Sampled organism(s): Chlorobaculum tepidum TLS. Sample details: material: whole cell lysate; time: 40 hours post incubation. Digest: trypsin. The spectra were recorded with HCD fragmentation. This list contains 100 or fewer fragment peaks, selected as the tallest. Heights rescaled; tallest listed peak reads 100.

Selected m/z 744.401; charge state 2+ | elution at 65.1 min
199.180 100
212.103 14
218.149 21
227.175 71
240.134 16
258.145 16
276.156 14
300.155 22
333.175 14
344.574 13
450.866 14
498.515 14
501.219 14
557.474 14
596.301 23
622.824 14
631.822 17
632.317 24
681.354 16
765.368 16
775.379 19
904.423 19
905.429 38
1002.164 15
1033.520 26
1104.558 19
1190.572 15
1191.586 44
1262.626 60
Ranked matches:
1) IIASAKEEIEQEK (probable)
Mods: none
Chemical formula: C64H110N16O24
Matched intensity: 37%
Bond coverage: 5 of 12
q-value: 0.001
Measured neutral mass: 1486.787 Da
Order not shown by the fragments: S4-K6, E8-Q11, E12-K13
Fragment annotation: a2 (199.180) | b2 (227.175) | y6 (775.379) | y7 (904.423) | y2-H2O (258.145) | y10 (1190.572) | y2 (276.156) | internal EEIE (501.219)